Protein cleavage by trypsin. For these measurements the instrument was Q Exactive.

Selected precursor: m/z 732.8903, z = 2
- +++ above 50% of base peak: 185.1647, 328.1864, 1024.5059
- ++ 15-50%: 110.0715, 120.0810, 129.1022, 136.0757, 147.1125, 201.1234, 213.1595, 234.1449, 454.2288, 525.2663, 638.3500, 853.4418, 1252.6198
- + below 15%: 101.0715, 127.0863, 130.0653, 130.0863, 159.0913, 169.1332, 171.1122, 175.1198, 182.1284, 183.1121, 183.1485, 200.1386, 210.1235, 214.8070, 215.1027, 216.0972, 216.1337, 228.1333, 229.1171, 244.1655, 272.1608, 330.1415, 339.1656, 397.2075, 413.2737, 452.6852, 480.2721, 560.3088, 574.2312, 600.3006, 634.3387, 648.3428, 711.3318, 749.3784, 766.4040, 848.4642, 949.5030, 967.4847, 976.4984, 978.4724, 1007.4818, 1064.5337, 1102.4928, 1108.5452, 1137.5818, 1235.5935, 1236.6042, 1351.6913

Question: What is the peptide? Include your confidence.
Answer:
#1 IVDIGNSQLAGYSK (99%)

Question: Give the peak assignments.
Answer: immonium Q (101.0715) | y1-H2O (129.1022) | y1-NH3 (130.0863) | immonium Y (136.0757) | y1 (147.1125) | internal-IG (171.1122) | a2 (185.1647) | internal-DI-CO (201.1234) | b2 (213.1595) | internal-VD (215.1027) | internal-SQ (216.0972) | y2-H2O (216.1337) | internal-DI (229.1171) | y2 (234.1449) | b3 (328.1864) | internal-NSQ (330.1415) | y3 (397.2075) | y4 (454.2288) | y5 (525.2663) | y6 (638.3500) | y7-NH3 (749.3784) | y7 (766.4040) | y8 (853.4418) | y9 (967.4847) | y10-NH3 (1007.4818) | y10 (1024.5059) | y11 (1137.5818) | y12-NH3 (1235.5935) | y12-NH3 13C (1236.6042) | y12 (1252.6198) | y13 (1351.6913)